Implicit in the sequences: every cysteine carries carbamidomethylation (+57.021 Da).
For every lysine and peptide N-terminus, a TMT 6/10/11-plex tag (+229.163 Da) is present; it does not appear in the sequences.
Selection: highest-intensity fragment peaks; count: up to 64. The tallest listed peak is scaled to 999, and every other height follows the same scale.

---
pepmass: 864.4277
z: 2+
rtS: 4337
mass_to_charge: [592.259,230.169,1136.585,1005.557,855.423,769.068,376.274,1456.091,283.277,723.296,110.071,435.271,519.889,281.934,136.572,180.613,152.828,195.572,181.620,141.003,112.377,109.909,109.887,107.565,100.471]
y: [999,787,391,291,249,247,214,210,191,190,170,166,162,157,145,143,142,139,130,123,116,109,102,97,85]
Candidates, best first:
- SCDMPAFENAK (fairly high, 90%)
Monoisotopic mass: 1726.8424 Da | Backbone bonds with an ion: 3 of 10 | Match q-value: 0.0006 | Measured neutral mass: 1726.841 Da | Residues the ladder does not order: S1-D3, P5-A10
Marked peaks: 230.169: whole tag | 376.274: y1 | 592.259: b3 | 723.296: b4 | 855.423: prec-H2O^2 | 1005.557: y7 | 1136.585: y8

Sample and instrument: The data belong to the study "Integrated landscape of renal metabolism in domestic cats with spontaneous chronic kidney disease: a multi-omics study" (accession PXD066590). The specimen is from Felis catus. The sample: material: kidney cortex. Enzymatic digestion was performed using trypsin. The mass spectrometer used for acquisition was Orbitrap Fusion Lumos.